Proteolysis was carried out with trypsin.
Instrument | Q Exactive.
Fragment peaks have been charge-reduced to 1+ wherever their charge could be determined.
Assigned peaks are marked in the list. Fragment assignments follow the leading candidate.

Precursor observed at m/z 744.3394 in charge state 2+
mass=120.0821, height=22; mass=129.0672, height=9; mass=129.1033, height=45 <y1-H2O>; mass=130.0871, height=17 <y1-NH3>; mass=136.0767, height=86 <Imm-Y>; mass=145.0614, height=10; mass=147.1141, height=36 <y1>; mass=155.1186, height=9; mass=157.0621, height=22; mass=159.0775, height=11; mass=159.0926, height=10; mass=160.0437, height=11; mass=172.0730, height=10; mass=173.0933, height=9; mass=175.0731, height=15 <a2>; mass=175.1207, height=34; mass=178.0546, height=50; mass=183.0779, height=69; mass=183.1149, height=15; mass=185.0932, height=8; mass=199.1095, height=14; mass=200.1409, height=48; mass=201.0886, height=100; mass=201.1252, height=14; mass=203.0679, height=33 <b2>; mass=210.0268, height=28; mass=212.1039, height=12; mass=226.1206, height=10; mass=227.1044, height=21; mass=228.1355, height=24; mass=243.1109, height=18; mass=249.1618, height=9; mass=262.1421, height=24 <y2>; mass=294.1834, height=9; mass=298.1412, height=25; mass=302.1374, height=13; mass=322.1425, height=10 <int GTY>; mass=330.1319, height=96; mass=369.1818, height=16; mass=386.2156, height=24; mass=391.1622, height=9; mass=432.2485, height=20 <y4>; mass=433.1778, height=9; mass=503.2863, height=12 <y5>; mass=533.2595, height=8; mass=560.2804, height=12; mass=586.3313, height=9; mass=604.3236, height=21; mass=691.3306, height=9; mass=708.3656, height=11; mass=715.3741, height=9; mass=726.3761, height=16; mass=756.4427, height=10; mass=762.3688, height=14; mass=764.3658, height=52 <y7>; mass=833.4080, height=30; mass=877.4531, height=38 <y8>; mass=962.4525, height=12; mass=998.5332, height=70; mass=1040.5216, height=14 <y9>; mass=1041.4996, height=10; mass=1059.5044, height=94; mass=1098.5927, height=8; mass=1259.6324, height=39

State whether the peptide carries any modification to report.
Yep: carbamidomethylation on C8.

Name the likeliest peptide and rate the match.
{"SDSGTYIC[Carbamidomethyl]TAGIDK": 0.99}